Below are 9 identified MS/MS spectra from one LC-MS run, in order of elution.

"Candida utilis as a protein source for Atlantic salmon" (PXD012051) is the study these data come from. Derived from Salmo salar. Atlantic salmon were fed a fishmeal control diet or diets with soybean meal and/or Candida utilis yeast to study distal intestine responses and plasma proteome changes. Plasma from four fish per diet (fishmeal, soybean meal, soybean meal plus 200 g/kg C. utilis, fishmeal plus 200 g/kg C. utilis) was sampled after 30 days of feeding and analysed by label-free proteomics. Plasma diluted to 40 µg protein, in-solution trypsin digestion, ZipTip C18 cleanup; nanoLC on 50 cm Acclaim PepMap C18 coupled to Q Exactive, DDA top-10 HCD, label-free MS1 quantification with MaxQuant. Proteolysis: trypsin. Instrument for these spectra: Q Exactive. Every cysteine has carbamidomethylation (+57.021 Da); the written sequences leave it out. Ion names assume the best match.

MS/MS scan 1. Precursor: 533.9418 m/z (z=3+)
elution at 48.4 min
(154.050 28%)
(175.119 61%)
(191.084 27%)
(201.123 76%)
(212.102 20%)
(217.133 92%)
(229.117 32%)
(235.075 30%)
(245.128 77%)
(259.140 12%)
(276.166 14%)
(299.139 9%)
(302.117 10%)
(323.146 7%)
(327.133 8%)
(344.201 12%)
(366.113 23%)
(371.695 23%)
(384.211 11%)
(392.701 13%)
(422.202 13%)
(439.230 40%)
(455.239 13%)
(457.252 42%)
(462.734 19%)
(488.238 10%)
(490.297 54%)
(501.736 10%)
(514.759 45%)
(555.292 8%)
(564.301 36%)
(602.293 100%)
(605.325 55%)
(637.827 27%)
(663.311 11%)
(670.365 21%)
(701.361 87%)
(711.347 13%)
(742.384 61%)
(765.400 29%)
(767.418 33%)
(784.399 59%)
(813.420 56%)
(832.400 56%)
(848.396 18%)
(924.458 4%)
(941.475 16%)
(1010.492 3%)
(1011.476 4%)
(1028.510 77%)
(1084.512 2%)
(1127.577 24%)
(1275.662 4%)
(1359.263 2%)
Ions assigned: 175.119 = y1; 201.123 = a2; 217.133 = internal PF-CO; 229.117 = b2; 245.128 = internal PF; 371.695 = y6++; 462.734 = y8-NH3++; 490.297 = y4; 514.759 = y9++; 555.292 = y10-H2O++; 605.325 = y5; 637.827 = y11++; 742.384 = y6; 813.420 = y7; 924.458 = y8-NH3; 941.475 = y8; 1010.492 = y9-H2O; 1011.476 = y9-NH3; 1028.510 = y9; 1127.577 = y10
Rank 1: VEPFVSQAHDTTIR [almost certain]
Mass error: -1.1 ppm; Bonds covered: 10 of 13
Probable second peptide in the scan: SM[Oxidation]MVYYTR (2+, m/z 533.74): 235.075 = b2; 276.166 = y2; 366.113 = b3; 439.230 = y3; 602.293 = y4; 701.361 = y5; 832.400 = y6

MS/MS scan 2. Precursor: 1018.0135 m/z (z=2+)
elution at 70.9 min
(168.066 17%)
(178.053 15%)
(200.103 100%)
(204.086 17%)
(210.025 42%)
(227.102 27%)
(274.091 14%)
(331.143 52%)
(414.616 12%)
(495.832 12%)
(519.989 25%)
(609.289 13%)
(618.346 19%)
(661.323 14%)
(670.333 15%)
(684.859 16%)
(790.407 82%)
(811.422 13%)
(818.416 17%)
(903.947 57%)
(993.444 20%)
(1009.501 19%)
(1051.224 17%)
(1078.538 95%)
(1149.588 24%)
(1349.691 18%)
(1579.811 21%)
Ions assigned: 200.103 = b2; 331.143 = b3; 618.346 = y5; 818.416 = y7; 1009.501 = precursor-NH3++; 1078.538 = y9; 1149.588 = y10; 1349.691 = y12
Rank 1: AQMVQQSLAPYAEDLKDK [highly likely]
Mass error: +1.6 ppm; Bonds covered: 7 of 17

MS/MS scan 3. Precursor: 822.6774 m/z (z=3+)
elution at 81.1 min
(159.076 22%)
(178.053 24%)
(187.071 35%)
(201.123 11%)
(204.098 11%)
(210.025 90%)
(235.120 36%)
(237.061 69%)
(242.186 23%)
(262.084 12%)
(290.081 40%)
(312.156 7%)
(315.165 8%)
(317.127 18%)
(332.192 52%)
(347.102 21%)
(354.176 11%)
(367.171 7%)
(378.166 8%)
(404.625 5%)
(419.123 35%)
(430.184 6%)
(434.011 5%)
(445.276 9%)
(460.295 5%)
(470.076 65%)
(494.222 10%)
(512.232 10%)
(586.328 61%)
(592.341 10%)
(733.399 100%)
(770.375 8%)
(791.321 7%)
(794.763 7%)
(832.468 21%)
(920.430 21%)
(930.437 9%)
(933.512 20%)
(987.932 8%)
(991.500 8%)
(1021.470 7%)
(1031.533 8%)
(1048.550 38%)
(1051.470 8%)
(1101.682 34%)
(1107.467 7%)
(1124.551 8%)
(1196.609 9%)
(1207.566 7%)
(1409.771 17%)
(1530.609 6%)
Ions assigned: 159.076 = a2; 187.071 = b2; 204.098 = y2; 315.165 = y3-NH3; 332.192 = y3; 347.102 = b3; 445.276 = y4; 592.341 = y5; 1051.470 = y18-H2O++
Rank 1: GECEEYCGVMKDGETEFLKAN [highly likely]
Mass error: -3.3 ppm; Bonds covered: 6 of 20

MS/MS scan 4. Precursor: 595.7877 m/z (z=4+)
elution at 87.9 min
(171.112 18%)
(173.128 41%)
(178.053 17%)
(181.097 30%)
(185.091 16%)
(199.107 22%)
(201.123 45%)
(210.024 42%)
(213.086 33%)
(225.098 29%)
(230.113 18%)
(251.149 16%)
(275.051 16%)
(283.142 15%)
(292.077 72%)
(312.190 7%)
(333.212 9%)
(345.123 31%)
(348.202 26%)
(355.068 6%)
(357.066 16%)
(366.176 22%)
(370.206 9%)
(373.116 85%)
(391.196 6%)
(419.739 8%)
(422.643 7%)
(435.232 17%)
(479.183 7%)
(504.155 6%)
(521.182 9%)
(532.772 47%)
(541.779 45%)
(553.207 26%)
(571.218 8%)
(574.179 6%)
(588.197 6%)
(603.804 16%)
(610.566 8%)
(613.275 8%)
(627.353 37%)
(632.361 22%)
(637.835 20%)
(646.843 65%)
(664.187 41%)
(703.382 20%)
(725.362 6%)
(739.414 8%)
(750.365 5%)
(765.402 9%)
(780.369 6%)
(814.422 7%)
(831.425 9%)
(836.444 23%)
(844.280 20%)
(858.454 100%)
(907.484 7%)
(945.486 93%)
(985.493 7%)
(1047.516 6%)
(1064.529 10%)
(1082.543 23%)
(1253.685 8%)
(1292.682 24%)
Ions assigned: 171.112 = internal GL; 181.097 = internal PT-H2O; 185.091 = internal SP; 199.107 = internal PT; 213.086 = internal PD; 225.098 = internal HS; 251.149 = internal LH; 292.077 = b2; 312.190 = internal PTL; 333.212 = y3; 348.202 = internal PLH; 373.116 = internal CPD; 435.232 = internal PLHS; 504.155 = b4; 532.772 = y10-H2O++; 541.779 = y10++; 571.218 = internal PDCPT; 632.361 = y6; 637.835 = y12-H2O++; 646.843 = y12++; 664.187 = b5; 703.382 = y13++; 750.365 = y20+++; 844.280 = b7-H2O; 858.454 = y8; 945.486 = y9; 1064.529 = y10-H2O; 1082.543 = y10; 1292.682 = y12
Rank 1: MCPDCPTLLPLHSPEGLESVK [almost certain]
Mass error: -2.3 ppm; Bonds covered: 11 of 20

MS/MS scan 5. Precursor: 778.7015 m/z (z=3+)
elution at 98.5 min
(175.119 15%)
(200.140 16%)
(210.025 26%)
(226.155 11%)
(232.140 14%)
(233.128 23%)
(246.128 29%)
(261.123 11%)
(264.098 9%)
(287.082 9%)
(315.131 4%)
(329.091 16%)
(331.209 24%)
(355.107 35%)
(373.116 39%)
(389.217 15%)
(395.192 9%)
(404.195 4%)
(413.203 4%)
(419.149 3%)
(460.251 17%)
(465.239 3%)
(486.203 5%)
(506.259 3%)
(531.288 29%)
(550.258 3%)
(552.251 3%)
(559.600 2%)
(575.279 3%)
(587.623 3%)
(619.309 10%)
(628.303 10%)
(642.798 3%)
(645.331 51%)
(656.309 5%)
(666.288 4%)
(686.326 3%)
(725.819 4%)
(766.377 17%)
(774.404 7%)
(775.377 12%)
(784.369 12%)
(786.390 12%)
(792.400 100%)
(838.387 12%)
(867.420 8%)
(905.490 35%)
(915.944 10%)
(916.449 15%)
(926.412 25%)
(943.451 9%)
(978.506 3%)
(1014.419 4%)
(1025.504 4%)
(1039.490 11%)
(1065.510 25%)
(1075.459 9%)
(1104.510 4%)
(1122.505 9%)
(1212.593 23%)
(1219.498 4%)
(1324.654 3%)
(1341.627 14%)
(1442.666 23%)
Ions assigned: 175.119 = y1; 232.140 = y2; 233.128 = internal PY-CO; 261.123 = internal PY; 315.131 = internal NAE; 331.209 = y3; 373.116 = b3-H2O; 389.217 = internal PYK; 460.251 = y4; 486.203 = b4-H2O; 506.259 = internal KTEF; 531.288 = y5; 619.309 = internal PYKTE; 628.303 = y6-NH3; 645.331 = y6; 766.377 = internal PYKTEF; 775.377 = y7-NH3; 792.400 = y7; 867.420 = y14++; 905.490 = y8; 915.944 = y15++; 916.449 = y15++ M+1; 1065.510 = y9; 1104.510 = b9-H2O; 1122.505 = b9; 1212.593 = y10; 1341.627 = y11; 1442.666 = y12
Rank 1: ETCLPYKTEFCIFNAEVGR [almost certain]
Mass error: +0.3 ppm; Bonds covered: 14 of 18

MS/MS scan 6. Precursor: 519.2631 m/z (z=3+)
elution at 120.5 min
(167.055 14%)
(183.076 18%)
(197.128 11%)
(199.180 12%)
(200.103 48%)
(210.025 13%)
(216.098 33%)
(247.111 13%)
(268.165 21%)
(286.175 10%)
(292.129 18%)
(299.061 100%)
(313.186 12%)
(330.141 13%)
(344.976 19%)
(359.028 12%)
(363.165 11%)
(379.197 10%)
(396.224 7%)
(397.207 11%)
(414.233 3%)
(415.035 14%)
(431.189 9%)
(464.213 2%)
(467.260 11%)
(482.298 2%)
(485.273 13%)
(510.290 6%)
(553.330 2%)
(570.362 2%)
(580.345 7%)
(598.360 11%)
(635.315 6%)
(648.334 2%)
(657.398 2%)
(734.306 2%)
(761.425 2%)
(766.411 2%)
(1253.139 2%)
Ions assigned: 183.076 = b2-NH3; 200.103 = b2; 216.098 = y2-H2O; 268.165 = internal LTA-H2O; 286.175 = internal LTA; 313.186 = b3; 330.141 = y3-H2O; 363.165 = internal YQA; 396.224 = b4-H2O; 397.207 = b4-NH3; 414.233 = b4; 431.189 = y4-H2O; 464.213 = internal FTNT; 467.260 = b5-H2O; 485.273 = b5; 570.362 = a6; 580.345 = b6-H2O; 598.360 = b6; 761.425 = b7
Rank 1: AQLTALYQAFTNTN [highly likely]
Mass error: -0.2 ppm; Bonds covered: 6 of 13

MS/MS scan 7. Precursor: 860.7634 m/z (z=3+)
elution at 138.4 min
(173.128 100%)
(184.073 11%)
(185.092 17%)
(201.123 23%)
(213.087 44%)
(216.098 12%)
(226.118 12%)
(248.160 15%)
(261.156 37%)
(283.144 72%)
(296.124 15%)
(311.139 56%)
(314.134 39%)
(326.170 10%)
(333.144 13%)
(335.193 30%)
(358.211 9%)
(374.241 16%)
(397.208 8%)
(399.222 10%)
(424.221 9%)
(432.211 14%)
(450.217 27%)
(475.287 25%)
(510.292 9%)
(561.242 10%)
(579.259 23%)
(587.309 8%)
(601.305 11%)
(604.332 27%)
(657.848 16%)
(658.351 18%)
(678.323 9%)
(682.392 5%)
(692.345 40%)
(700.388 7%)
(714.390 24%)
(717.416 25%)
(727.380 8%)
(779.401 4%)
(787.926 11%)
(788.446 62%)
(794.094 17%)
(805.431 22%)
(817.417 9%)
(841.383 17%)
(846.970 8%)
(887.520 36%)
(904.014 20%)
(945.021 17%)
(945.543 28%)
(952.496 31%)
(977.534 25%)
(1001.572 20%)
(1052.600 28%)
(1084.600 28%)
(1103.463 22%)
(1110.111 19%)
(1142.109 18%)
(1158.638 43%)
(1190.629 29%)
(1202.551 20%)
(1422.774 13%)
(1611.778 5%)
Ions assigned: 261.156 = y2; 283.144 = a2; 311.139 = b2; 374.241 = y3; 424.221 = b3; 475.287 = y4; 587.309 = y5-NH3; 604.332 = y5; 700.388 = y6-NH3; 717.416 = y6; 788.446 = y7; 887.520 = y8
Rank 1: FYLSEGFTVDFTNTAVAIETINK [highly likely]
Mass error: -4.3 ppm; Bonds covered: 9 of 22

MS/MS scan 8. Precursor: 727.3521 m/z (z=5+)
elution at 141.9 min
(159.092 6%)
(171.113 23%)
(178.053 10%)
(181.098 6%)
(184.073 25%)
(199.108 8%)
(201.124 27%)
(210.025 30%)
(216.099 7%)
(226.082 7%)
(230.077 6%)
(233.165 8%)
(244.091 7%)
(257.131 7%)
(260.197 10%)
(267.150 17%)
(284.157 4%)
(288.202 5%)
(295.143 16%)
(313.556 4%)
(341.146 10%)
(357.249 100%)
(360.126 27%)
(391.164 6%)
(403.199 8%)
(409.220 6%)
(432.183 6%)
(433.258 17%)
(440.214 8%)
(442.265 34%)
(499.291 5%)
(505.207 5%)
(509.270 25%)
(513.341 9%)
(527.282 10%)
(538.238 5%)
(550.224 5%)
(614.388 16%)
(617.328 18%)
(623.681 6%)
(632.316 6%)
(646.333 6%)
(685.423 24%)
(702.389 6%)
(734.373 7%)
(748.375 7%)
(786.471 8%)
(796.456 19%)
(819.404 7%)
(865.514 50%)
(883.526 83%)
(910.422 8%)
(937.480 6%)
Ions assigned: 171.113 = b2; 181.098 = internal PT-H2O; 199.108 = internal PT; 216.099 = internal TN; 226.082 = internal NE-H2O; 230.077 = internal DN; 244.091 = internal NE; 260.197 = y2; 267.150 = internal FF-CO; 295.143 = internal FF; 357.249 = y3; 391.164 = internal NEF; 403.199 = b4; 433.258 = y9-H2O++; 442.265 = y9++; 513.341 = y5; 527.282 = internal PTATGV; 614.388 = y6; 685.423 = y7; 786.471 = y8; 865.514 = y9-H2O; 883.526 = y9
Rank 1: GLMTNTDNEVFAHYIFMDNEFFLPTATGVPLK [highly likely]
Mass error: -3.5 ppm; Bonds covered: 9 of 31

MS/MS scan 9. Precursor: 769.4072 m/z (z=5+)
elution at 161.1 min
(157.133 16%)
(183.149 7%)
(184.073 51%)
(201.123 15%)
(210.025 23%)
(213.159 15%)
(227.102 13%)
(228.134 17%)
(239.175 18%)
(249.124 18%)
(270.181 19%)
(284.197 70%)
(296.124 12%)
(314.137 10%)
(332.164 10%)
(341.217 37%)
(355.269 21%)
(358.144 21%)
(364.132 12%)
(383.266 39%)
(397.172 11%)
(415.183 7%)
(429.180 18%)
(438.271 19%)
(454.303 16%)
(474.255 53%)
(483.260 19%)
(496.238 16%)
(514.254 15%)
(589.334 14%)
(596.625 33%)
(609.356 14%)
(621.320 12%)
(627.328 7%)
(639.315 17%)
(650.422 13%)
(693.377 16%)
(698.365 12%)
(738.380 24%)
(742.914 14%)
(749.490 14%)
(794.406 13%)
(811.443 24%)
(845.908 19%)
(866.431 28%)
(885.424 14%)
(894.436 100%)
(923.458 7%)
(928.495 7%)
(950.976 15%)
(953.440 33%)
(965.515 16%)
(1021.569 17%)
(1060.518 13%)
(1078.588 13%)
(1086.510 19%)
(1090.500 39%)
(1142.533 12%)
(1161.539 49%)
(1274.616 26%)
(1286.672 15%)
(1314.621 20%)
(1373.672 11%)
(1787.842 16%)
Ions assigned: 157.133 = a2; 201.123 = internal TV; 213.159 = internal VL; 227.102 = internal PE; 228.134 = internal VQ; 270.181 = internal AVV; 284.197 = b3; 296.124 = internal PSE-H2O; 314.137 = internal PSE; 341.217 = internal QVL; 355.269 = a4; 358.144 = internal PEM; 383.266 = b4; 415.183 = internal PSET; 429.180 = internal PEMA; 474.255 = y4; 514.254 = internal PSETV; 596.625 = y16+++; 609.356 = b6; 621.320 = y5; 811.443 = b8; 845.908 = y15++; 885.424 = y16-H2O++; 894.436 = y16++; 950.976 = y17++; 953.440 = y8; 1090.500 = y9; 1161.539 = y10; 1274.616 = y11; 1373.672 = y12; 1787.842 = y16
Rank 1: LAVVPEMAPVVQVLVYSM[Oxidation]LPSETVIAHSMNFPTEK [highly likely]
Mass error: +7.5 ppm; Bonds covered: 14 of 34